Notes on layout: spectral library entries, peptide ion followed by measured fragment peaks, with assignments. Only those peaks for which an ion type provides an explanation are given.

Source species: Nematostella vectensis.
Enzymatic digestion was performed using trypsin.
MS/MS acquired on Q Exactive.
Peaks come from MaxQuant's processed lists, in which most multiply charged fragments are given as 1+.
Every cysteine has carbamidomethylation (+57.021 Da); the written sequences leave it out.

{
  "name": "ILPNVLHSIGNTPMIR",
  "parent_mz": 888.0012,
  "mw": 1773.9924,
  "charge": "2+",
  "mz_array": [175.119, 199.181, 212.103, 227.175, 251.151, 311.171, 424.256, 516.297, 537.338, 561.314, 650.422, 669.367, 717.380, 765.914, 788.408, 874.520, 879.481, 901.486, 988.524, 1107.570, 1125.582, 1238.667, 1531.808, 1548.829, 1661.911, 1774.996],
  "intensity_array": [8, 6, 10, 2, 1, 16, 7, 3, 4, 5, 1, 1, 1, 4, 11, 1, 4, 8, 21, 1, 30, 11, 9, 100, 8, 55],
  "assignment": ["y1", "a2", "int(PN)", "b2", "int(LH)", "int(PNV)", "int(LPNV)", "y4", "b5", "int(PNVLH)", "b6", "y12²⁺", "y13-H2O²⁺", "y14-H2O²⁺", "y7", "b8", "precursor-NH3²⁺", "y8", "y9", "y10-H2O", "y10", "y11", "y14-NH3", "y14", "y15", "precursor"]
}
Reliability: near certain, 99%

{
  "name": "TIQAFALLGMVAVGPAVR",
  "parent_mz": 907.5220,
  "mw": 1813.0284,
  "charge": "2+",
  "mz_array": [155.081, 175.119, 187.144, 200.103, 215.139, 219.112, 242.150, 268.165, 290.149, 343.198, 347.170, 396.226, 403.232, 414.234, 442.277, 482.278, 499.299, 543.289, 598.369, 614.327, 632.343, 669.404, 727.415, 745.423, 768.473, 840.498, 858.497, 897.518, 899.511, 915.535, 956.534, 1069.621, 1182.706, 1253.743, 1400.813, 1471.842],
  "intensity_array": [6, 10, 12, 6, 8, 3, 2, 5, 2, 11, 5, 4, 2, 13, 20, 3, 43, 3, 15, 18, 9, 26, 13, 4, 18, 6, 3, 3, 15, 2, 100, 46, 27, 29, 11, 8],
  "assignment": ["int(GP)", "y1", "a2", "int(QA)", "b2", "int(AF)", "int(IQ)", "int(PAV)", "int(AFA)", "b3", "int(QAF)", "b4-H2O", "int(AFAL)", "b4", "y4", "y5-NH3", "y5", "b5-H2O", "y6", "b6-H2O", "b6", "y7", "b7-H2O", "b7", "y8", "b8-H2O", "b8", "b9-H2O", "y9", "b9", "y10", "y11", "y12", "y13", "y14", "y15"]
}
Reliability: near certain, 99%

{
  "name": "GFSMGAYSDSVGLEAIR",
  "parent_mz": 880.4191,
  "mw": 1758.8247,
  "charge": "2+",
  "mz_array": [136.076, 171.113, 175.119, 177.102, 191.085, 205.097, 207.113, 219.079, 235.108, 260.106, 274.119, 276.101, 288.202, 292.129, 347.137, 359.241, 488.282, 523.235, 533.215, 551.229, 658.388, 696.281, 757.458, 844.486, 871.422, 959.514, 1046.546, 1191.606, 1209.609, 1280.646, 1319.667, 1337.670, 1555.741],
  "intensity_array": [14, 7, 21, 15, 5, 15, 6, 5, 5, 8, 21, 9, 5, 41, 7, 12, 13, 5, 13, 5, 43, 4, 10, 40, 4, 30, 93, 4, 100, 19, 4, 75, 6],
  "assignment": ["Imm-Y", "int(GL)", "y1", "a2", "int(SM-CO)", "b2", "int(FS-CO)", "int(SM)", "int(FS)", "int(MGA)", "b3-H2O", "int(SMG)", "y2", "b3", "int(SMGA)", "y3", "y4", "a6", "b6-H2O", "b6", "y6", "b7-H2O", "y7", "y8", "precursor-H2O²⁺", "y9", "y10", "y11-H2O", "y11", "y12", "y13-H2O", "y13", "y15"]
}
Reliability: near certain, 99%